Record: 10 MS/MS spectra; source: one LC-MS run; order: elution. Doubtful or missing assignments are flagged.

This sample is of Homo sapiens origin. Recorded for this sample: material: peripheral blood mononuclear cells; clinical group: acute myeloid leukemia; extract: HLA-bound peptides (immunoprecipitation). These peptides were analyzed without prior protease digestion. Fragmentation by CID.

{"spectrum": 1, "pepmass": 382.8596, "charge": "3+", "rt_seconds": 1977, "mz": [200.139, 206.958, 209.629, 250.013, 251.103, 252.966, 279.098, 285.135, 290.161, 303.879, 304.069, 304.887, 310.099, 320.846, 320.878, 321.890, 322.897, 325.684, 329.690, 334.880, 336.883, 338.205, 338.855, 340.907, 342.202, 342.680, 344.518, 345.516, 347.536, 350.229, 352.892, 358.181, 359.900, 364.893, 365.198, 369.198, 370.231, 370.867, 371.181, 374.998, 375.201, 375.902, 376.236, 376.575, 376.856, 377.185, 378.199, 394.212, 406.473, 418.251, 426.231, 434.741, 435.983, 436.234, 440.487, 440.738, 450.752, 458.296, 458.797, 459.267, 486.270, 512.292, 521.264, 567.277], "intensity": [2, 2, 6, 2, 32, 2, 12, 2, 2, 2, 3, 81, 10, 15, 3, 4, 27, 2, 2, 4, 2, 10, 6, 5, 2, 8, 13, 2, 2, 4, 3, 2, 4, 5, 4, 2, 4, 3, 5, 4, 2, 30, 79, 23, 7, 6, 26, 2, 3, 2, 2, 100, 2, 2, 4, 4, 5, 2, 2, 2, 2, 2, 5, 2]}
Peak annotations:
mz,ion
209.629,y3++
251.103,a2+
279.098,b2+
290.161,y7+++
342.680,y5++
344.518,y8+++
369.198,y6-H2O++
376.856,p-H2O+++
377.185,p-NH3+++
378.199,y6++
418.251,y3+
426.231,y7-NH3++
434.741,y7++
ID: DYLAHESRR
Chance of being right: 0.95
Formula: C48H75N17O16
Calculated monoisotopic mass: 1145.5578 Da
Explained intensity: 35%
Taxon: Homo sapiens
Measured neutral mass: 1145.557 Da

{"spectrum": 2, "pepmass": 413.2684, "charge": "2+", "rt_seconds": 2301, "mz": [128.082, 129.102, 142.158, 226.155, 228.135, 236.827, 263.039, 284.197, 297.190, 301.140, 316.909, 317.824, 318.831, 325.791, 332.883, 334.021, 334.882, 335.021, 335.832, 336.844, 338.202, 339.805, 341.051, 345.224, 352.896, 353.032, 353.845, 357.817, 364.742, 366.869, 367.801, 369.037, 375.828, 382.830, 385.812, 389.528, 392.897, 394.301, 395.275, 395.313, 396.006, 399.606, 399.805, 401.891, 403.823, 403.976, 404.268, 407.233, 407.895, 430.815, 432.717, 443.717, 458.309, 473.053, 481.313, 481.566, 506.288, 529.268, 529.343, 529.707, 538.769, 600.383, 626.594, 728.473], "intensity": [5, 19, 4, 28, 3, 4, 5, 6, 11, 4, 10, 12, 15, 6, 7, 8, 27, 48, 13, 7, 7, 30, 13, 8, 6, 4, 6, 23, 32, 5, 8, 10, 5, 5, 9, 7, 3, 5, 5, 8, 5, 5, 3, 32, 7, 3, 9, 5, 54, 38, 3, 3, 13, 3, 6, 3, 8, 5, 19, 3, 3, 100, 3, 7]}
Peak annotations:
mz,ion
226.155,b2+
284.197,int(AIV)
297.190,b3+
345.224,y3+
364.742,y7++
404.268,p-H2O++
458.309,y4+
481.313,b5+
529.343,y5+
600.383,y6+
728.473,y7+
ID: PKAAIVAR
Chance of being right: 0.98
Formula: C37H68N12O9
Calculated monoisotopic mass: 824.5232 Da
Explained intensity: 30%
Taxon: Homo sapiens
Measured neutral mass: 824.522 Da

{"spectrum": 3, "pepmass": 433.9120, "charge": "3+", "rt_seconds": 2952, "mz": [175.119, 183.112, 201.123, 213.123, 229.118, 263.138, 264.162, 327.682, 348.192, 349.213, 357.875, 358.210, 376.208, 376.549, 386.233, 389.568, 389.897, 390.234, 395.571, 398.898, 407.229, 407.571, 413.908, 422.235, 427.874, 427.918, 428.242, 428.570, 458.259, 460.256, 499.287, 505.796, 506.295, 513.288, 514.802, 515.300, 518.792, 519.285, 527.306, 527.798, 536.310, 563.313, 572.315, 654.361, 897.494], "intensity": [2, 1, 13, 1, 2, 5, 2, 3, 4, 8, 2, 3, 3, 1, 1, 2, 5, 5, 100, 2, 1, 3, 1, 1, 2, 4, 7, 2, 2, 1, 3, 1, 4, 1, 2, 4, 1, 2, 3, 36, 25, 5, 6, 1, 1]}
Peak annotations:
mz,ion
175.119,y1+
201.123,a2+
229.118,b2+
357.875,y9+++
358.210,y9+++ iso1
386.233,y6++
395.571,y10+++
428.242,p-NH3+++
499.287,y8-NH3++
513.288,y4-NH3+
527.306,y9-H2O++
527.798,y9-NH3++
536.310,y9++
563.313,b10++
ID: DLGSRLQAQRR
Chance of being right: 0.70
Runners-up: RDLGSRLQAQR, 0.20
Measured neutral mass: 1298.714 Da

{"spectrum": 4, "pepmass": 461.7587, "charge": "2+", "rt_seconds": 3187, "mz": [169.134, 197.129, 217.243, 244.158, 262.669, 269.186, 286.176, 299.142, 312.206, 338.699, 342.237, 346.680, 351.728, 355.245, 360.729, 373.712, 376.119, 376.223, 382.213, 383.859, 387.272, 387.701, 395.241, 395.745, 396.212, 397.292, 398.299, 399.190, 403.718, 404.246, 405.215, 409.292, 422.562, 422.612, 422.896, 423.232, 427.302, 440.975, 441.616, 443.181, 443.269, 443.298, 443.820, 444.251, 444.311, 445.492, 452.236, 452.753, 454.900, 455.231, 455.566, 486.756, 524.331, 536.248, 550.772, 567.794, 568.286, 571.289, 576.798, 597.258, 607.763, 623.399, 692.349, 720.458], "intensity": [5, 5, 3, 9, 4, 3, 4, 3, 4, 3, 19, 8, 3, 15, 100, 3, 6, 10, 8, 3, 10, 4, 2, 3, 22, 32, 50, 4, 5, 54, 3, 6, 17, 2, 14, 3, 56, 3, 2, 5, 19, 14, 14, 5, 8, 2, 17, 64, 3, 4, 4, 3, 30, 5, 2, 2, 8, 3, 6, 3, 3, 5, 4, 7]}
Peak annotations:
mz,ion
169.134,int(PV-CO)
197.129,int(PV)
262.669,y4++
312.206,y5++
346.680,b6++
360.729,y6++
387.272,y3+
387.701,b7-NH3++
395.241,y7-H2O++
396.212,b7++
399.190,b4+
404.246,y7++
452.753,p-H2O++
524.331,y4+
536.248,b5+
623.399,y5+
692.349,b6+
720.458,y6+
ID: DSPVHRVL
Chance of being right: 0.99
Formula: C40H67N13O12
Calculated monoisotopic mass: 921.5032 Da
Explained intensity: 45%
Taxon: Homo sapiens
Measured neutral mass: 921.503 Da

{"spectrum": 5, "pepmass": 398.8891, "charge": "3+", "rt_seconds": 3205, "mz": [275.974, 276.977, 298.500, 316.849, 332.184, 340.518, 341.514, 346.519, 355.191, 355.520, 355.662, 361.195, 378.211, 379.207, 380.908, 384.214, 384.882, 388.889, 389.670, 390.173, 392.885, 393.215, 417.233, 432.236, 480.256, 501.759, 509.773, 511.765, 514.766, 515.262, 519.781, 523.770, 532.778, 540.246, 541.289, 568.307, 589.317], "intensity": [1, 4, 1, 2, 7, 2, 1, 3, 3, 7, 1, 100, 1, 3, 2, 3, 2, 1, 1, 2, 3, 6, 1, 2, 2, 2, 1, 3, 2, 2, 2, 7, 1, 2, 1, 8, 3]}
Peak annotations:
mz,ion
392.885,p-H2O+++
393.215,p-NH3+++
432.236,b3+
480.256,b7-NH3++
519.781,y8++
523.770,b8-NH3++
ID: RQFMRRTSL
Chance of being right: 0.90
Formula: C50H87N19O13S
Calculated monoisotopic mass: 1193.6451 Da
Explained intensity: 11%
Taxon: Homo sapiens
Measured neutral mass: 1193.645 Da

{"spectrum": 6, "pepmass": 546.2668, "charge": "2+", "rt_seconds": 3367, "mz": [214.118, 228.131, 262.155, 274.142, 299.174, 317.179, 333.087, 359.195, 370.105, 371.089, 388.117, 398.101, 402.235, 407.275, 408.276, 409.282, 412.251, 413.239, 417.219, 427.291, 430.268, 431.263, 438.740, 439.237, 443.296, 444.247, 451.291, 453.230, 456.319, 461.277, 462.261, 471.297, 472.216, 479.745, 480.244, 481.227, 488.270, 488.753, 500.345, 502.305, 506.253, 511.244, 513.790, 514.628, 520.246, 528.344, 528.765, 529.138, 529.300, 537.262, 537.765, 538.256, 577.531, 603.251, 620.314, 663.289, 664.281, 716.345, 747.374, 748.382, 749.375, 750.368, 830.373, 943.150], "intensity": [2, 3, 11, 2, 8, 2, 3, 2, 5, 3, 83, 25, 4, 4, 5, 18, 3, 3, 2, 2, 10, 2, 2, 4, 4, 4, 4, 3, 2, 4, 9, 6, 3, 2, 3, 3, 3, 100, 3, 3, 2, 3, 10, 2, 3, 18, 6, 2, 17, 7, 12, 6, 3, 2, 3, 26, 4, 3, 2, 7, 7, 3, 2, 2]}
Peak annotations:
mz,ion
262.155,y2+
453.230,y7++
472.216,b4+
479.745,y8-H2O++
480.244,y8-NH3++
488.753,y8++
537.262,p-H2O++
603.251,b5+
620.314,y5+
716.345,b6+
749.375,y6+
830.373,b7+
ID: DAREMLNSR
Chance of being right: 0.99
Formula: C42H74N16O16S
Calculated monoisotopic mass: 1090.5189 Da
Explained intensity: 28%
Taxon: Homo sapiens
Measured neutral mass: 1090.519 Da

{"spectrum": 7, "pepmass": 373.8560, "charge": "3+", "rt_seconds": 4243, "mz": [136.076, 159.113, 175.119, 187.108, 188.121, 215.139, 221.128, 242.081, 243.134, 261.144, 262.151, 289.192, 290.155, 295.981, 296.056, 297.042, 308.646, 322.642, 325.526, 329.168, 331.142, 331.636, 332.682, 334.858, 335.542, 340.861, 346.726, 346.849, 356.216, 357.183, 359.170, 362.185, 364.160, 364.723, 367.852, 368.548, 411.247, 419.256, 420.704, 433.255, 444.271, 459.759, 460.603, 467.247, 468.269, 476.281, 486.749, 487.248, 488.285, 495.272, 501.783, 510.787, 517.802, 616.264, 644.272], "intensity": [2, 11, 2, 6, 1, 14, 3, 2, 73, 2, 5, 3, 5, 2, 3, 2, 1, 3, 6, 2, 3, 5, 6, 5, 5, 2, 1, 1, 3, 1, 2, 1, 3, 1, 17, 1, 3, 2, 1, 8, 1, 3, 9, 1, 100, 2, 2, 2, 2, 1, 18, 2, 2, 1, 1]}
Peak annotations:
mz,ion
175.119,y1+
188.121,y3++
262.151,y2+
322.642,b5++
364.160,b6-H2O++
367.852,p-H2O+++
420.704,b7-H2O++
467.247,y7++
476.281,y4+
644.272,b5+
ID: DARDWTISR
Chance of being right: 0.90
Formula: C47H74N16O16
Calculated monoisotopic mass: 1118.5469 Da
Explained intensity: 10%
Taxon: Homo sapiens
Measured neutral mass: 1118.546 Da

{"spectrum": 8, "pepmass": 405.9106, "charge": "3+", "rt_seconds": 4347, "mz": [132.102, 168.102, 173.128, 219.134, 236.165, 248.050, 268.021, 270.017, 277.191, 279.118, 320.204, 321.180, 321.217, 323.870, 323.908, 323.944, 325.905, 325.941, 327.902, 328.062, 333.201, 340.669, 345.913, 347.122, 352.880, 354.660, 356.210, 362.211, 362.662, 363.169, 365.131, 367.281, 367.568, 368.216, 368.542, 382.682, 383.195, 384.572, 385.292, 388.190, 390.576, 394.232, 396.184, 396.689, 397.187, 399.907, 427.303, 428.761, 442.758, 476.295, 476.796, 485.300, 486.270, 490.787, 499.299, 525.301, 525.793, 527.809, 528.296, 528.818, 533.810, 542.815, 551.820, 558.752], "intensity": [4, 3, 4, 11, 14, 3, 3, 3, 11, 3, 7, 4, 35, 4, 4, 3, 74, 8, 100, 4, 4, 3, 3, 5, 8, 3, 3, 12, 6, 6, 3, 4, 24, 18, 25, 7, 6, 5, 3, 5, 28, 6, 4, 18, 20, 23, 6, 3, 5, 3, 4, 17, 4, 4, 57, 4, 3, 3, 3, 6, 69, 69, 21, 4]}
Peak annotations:
mz,ion
132.102,y1+
219.134,y2+
367.568,y9+++
399.907,p-H2O+++
442.758,b7++
490.787,b8-NH3++
499.299,b8++
533.810,b9-H2O++
542.815,b9++
ID: DRQKSRILSL
Chance of being right: 0.90
Formula: C51H94N18O16
Calculated monoisotopic mass: 1214.7095 Da
Explained intensity: 32%
Taxon: Homo sapiens
Measured neutral mass: 1214.710 Da

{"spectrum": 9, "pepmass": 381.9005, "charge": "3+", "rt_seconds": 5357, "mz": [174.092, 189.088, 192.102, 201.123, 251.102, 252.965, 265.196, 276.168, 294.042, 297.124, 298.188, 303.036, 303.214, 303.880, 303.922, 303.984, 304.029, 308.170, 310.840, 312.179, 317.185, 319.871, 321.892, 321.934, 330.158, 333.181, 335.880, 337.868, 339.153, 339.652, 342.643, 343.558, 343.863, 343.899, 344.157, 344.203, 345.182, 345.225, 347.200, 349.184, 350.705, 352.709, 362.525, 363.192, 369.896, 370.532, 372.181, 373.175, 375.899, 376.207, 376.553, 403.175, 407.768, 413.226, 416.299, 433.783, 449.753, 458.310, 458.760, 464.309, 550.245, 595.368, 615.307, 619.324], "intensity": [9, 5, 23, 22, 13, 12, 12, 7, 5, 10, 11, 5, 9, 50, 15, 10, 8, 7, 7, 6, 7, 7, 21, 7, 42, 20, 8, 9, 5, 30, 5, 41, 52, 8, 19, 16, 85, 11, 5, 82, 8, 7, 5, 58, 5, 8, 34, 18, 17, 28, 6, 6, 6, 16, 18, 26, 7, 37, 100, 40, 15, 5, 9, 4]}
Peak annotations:
mz,ion
189.088,a2+
265.196,y4++
303.214,y2+
343.558,y8+++
375.899,p-H2O+++
407.768,y6++
416.299,y3+
464.309,y7++
615.307,b5+
ID: DTLREILKR
Chance of being right: 0.85
Formula: C49H90N16O15
Calculated monoisotopic mass: 1142.6772 Da
Explained intensity: 13%
Taxon: Homo sapiens
Measured neutral mass: 1142.680 Da

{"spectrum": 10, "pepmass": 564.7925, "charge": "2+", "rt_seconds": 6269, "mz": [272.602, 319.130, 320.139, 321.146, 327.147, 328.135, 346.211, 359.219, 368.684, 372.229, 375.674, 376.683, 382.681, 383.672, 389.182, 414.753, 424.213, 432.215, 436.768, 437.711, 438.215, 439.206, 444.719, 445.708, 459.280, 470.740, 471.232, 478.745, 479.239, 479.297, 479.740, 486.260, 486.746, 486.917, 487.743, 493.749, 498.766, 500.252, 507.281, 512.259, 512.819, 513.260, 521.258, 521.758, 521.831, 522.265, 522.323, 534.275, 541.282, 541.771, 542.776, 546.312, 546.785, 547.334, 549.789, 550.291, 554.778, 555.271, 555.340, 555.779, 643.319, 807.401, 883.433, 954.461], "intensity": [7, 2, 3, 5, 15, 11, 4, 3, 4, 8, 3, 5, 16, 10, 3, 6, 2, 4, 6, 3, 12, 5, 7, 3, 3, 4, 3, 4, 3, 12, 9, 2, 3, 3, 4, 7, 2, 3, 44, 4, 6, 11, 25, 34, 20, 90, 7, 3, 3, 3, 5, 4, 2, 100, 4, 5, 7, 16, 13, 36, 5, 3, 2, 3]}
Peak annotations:
mz,ion
486.260,b4+
498.766,y8-NH3++
507.281,y8++
555.779,p-H2O++
643.319,y5+
807.401,b7+
883.433,y7-NH3+
954.461,b8+
ID: DLTRSFSFR
Chance of being right: 0.90
Formula: C50H77N15O15
Calculated monoisotopic mass: 1127.5724 Da
Explained intensity: 15%
Taxon: Homo sapiens
Measured neutral mass: 1127.570 Da